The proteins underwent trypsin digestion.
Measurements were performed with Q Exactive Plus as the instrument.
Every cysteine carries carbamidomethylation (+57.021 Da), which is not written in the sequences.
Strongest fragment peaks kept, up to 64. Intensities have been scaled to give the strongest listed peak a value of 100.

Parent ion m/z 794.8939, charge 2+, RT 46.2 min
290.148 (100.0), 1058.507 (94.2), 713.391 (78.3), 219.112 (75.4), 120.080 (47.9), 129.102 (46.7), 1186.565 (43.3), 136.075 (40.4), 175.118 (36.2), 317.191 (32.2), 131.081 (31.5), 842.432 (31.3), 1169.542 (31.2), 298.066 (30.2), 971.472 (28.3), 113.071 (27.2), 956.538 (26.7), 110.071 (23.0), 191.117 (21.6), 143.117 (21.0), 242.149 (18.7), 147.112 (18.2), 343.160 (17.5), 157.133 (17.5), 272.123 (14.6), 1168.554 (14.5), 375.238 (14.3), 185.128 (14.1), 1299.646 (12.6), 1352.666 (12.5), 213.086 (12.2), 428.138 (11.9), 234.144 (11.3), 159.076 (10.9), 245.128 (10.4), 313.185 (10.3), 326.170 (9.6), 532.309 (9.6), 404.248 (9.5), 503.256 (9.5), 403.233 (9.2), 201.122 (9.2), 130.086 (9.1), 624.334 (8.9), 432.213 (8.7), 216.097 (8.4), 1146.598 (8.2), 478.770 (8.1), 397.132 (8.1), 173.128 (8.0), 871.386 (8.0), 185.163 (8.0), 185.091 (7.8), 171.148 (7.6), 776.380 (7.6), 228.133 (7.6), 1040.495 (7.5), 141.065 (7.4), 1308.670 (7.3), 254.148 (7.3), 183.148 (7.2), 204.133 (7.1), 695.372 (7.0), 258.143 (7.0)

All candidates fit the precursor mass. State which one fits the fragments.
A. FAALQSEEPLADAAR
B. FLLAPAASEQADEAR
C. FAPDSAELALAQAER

A, FAALQSEEPLADAAR. Tally of matched b and y ions: 13 for A, 1 for B and 3 for C.

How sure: 90%
Peak labels: 175.118 y1 +R, 317.191 y3 +AA, 432.213 y4 +D, 503.256 y5 +A, 713.391 y7 +PL, 842.432 y8 +E, 971.472 y9 +E, 1058.507 y10 +S, 1186.565 y11 +Q, 1299.646 y12 +L, 219.112 b2 +FA, 290.148 b3 +A, 403.233 b4 +L, 1040.495 y10-18, 1168.554 y11-18, 1169.542 y11-17, 1352.666 y13-18, 191.117 a2, 375.238 a4, 157.133 AL-28 internal, 185.128 AL internal, 216.097 QS internal, 242.149 LQ internal, 313.185 ALQ internal, 120.080 imm F